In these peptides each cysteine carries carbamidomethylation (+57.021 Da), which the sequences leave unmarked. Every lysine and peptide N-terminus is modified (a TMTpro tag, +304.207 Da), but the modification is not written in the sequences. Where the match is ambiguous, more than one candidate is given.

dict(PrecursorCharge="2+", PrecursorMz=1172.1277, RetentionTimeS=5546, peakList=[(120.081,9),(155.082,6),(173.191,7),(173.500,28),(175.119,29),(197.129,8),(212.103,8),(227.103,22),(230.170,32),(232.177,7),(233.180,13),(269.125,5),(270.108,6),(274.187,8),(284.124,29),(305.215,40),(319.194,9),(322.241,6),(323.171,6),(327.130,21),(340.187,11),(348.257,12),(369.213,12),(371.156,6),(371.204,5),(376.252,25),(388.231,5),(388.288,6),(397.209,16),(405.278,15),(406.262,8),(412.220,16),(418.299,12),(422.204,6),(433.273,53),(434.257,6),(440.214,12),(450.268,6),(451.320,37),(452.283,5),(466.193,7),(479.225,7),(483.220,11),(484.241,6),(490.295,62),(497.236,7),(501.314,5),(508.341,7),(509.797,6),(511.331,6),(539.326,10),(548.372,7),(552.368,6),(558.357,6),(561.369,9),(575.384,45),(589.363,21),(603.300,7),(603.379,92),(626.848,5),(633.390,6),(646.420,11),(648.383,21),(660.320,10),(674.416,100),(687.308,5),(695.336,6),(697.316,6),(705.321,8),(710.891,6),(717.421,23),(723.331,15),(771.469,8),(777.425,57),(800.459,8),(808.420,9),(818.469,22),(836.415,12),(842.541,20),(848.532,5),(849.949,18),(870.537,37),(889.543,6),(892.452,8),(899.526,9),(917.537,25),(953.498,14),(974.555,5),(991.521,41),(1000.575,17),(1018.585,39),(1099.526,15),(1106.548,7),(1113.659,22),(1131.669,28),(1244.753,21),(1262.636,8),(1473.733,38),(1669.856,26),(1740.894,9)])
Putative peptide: QGLAPVPNGVDVDEFINVR (confidence 90%)
Formula: C98[13C]7H168N26[15N]2O32 | Mass error: -6.3 ppm | Backbone bonds with an ion: 16 of 18 | Residues the ladder does not order: P7-N8, G9-V10
What each peak is:
  120.081 immonium F
  175.119 y1
  197.129 internal PV
  212.103 internal PN
  269.125 internal PNG
  274.187 y2
  305.215 tag ion
  371.204 y3-NH3
  388.231 y3
  405.278 a1
  433.273 b1
  483.220 internal PNGVD
  490.295 b2
  501.314 y4
  575.384 a3
  603.379 b3
  646.420 a4
  648.383 y5
  674.416 b4
  771.469 b5
  777.425 y6
  842.541 a6
  870.537 b6
  892.452 y7
  991.521 y8
  1106.548 y9
  1262.636 y11
  1473.733 y13
  1669.856 y15
  1740.894 y16

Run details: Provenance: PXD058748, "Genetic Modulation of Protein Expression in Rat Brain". Derived from Rattus norvegicus. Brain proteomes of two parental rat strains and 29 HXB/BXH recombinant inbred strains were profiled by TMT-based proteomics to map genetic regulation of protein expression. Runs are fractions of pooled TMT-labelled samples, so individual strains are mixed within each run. Experimental condition: material: whole brain. Peptides were generated by digestion with trypsin. Instrument: Orbitrap Fusion; fragmentation: HCD.